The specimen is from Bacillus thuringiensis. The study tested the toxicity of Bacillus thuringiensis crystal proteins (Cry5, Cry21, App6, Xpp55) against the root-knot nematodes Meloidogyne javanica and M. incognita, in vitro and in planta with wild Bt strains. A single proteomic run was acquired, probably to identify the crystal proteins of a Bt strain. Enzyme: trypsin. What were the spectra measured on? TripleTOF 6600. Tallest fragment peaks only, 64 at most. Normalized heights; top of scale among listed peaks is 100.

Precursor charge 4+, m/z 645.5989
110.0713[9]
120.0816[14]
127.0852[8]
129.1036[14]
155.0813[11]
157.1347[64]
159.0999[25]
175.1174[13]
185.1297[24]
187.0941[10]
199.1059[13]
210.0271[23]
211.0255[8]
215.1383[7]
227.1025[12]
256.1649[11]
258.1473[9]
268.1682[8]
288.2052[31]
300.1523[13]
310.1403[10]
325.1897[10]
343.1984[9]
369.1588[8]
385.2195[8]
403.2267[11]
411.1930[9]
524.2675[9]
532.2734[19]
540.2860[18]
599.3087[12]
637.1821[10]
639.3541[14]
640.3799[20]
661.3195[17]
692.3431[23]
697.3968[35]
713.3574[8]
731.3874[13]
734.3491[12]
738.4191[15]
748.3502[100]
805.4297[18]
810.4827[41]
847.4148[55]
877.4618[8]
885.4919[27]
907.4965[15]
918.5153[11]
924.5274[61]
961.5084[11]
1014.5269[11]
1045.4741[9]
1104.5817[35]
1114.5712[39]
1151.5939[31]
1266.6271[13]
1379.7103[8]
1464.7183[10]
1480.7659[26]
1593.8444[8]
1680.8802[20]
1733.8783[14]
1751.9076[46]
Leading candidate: KLNQGVGLNPETTIGPLVSEEQQK (0.90)
Mods: none; Formula: C111H187N31O39; Calculated mass: 2578.3602 Da; Precursor mass error: +2.4 ppm; Explained intensity: 42%; Cleavages seen: 10 of 23; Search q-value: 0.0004
Peak assignments:
ion	m/z
y3	403.2267
y4	532.2734
y5	661.3195
y6	748.3502
y7	847.4148
y10	1114.5712
b6	640.3799
b7	697.3968
b8	810.4827
b9	924.5274
y1-H2O	129.1036
y2-NH3	258.1473
y3-H2O	385.2195
y16-H2O	1751.9076
y18-H2O++	961.5084
b9-NH3	907.4965
internal IGP	268.1682
internal LNP	325.1897
Likely also present: SVGELLQNQFR (2+), giving y1 175.1174, y5 692.3431, y6 805.4297, y7 918.5153, y9 1104.5817